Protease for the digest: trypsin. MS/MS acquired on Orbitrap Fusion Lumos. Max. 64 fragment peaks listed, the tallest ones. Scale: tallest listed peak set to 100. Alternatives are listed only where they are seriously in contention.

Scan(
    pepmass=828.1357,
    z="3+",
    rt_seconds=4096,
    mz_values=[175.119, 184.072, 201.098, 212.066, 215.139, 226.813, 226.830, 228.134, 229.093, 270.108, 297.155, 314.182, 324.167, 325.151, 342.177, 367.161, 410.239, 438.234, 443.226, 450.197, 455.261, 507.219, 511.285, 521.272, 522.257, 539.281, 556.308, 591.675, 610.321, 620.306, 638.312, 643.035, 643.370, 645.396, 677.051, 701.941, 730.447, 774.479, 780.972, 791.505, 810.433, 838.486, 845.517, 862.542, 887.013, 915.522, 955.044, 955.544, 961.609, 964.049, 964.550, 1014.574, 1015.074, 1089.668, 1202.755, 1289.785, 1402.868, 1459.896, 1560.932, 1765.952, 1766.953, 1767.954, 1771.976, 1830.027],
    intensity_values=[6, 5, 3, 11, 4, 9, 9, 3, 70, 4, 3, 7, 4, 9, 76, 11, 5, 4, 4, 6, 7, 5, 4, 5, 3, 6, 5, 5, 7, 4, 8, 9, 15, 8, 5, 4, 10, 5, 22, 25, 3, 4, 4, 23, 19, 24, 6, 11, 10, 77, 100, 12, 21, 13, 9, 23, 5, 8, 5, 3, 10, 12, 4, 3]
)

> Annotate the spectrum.
y1 175.119
y4 791.505
y5 862.542
y6 961.609
y7 1089.668
y8 1202.755
y9 1289.785
y9^2 645.396
y10 1402.868
y10^2 701.941
y11 1459.896
y11^2 730.447
y12 1560.932
y12^2 780.972
y13^2 838.486
y14^2 887.013
y15 1830.027
y15^2 915.522
y16^2 964.049
y17^2 1014.574
b2 229.093
b3 342.177
b4 455.261
b5 556.308
y4-NH3 774.479
y5-NH3 845.517
y16-H2O^2 955.044
y16-NH3^2 955.544
b2-NH3 212.066
b3-H2O 324.167
b3-NH3 325.151
b4-NH3 438.234
b5-NH3 539.281
a2 201.098
a3 314.182
internal LT 215.139
internal NL 228.134
internal GPD 270.108
internal PGPD 367.161
y16^2 13C 964.550
y17^2 13C 1015.074

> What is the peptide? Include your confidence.
* NNLLTPGPDTGISLQVAPSK[+304.2071]R [0.99]

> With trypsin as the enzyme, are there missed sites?
Cleavage was missed after K20, for a total of 1.

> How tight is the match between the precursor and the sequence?
With a calculated m/z of 828.1365, the error comes to -0.9 ppm.

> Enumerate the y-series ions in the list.
y1, y4, y5, y6, y7, y8, y9, y10, y11, y12, y13, y14, y15, y16 and y17.